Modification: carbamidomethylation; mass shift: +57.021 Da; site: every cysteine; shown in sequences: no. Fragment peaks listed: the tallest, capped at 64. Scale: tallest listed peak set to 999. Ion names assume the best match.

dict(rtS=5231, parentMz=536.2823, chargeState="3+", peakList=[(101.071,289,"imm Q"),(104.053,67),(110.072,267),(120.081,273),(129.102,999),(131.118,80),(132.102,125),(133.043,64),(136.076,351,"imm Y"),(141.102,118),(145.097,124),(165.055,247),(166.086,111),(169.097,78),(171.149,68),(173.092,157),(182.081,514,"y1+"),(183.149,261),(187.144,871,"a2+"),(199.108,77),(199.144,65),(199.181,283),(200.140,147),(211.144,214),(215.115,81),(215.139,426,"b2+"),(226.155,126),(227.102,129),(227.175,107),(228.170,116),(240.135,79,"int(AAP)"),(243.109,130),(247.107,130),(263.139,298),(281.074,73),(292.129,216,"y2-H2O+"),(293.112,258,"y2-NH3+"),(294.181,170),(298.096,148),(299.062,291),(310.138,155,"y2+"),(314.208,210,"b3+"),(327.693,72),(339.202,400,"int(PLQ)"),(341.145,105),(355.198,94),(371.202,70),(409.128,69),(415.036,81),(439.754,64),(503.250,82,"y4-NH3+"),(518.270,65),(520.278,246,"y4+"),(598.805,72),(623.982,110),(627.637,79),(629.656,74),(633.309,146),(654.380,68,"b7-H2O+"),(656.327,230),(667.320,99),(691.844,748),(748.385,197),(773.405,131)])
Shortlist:
1. TIVVSATASDAAPLQY (confidence 0.90)
Modifications: none | Elemental formula: C71H115N17O25 | Theoretical neutral mass: 1605.8250 Da | Precursor error: +0.0 ppm | Intensity explained: 34% | Cleavages seen: 5 of 15 | Protein: ATP synthase F(1) complex subunit alpha, mitochondrial (ATP5F1A, P25705) | Residues: 272-287 | Measured neutral mass: 1605.825 Da | Order not fixed by the main ion series: T1-I2, V4-A12, P13-L14

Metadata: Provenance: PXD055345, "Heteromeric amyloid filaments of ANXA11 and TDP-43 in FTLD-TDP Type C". The sample is from Homo sapiens. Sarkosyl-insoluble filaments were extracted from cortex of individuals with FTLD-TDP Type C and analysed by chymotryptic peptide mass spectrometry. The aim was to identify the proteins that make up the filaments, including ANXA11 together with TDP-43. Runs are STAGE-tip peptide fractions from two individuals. Sample details: material: prefrontal cortex, sarkosyl-insoluble filament extract; clinical group: FTLD-TDP type C; extract: sarkosyl-insoluble, chymotrypsin digest; fraction: 3. The protease here was chymotrypsin. Tandem mass spectra were obtained on Q Exactive Plus by means of HCD fragmentation.